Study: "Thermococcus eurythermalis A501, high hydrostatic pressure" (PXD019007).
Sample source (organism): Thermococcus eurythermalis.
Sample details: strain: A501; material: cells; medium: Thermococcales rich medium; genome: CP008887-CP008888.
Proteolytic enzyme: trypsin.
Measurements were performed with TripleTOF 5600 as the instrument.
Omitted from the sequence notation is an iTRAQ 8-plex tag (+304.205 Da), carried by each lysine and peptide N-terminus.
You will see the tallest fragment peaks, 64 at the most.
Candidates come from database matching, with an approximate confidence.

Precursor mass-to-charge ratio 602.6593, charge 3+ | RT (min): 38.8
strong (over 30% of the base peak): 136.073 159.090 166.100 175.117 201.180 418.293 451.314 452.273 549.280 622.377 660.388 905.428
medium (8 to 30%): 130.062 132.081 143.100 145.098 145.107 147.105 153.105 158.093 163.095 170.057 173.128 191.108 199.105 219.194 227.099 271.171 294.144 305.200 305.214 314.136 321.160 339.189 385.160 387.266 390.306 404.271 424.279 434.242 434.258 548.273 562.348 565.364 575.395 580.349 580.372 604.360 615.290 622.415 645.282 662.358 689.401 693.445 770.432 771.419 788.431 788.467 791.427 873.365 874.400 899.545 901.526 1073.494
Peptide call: EDIENLQSWVLR
Assignment confidence: very strong, 99%
Other contenders: none close
Mods: only the fixed ones
Calculated mass: 1804.9626 Da
Precursor error: -3.6 ppm
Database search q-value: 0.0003
From protein: 2-ketoisovalerate ferredoxin oxidoreductase (TEU_01670, A0A097QRP3)
Taxon: Thermococcus eurythermalis
Measured neutral mass: 1804.956 Da
Order not shown by the fragments: E4-N5, S8-W9, V10-L11
Peak identities: 549.28 is b2, 660.39 is y5, 159.09 is Imm-W, 175.12 is y1, 905.43 is b5, 305.21 is cleaved tag, 434.26 is b1, 788.43 is y6, 771.42 is y6-NH3, 158.09 is y1-NH3, 387.27 is y3, 770.43 is y6-H2O, 662.36 is b3, 901.53 is y7, 271.17 is y2-NH3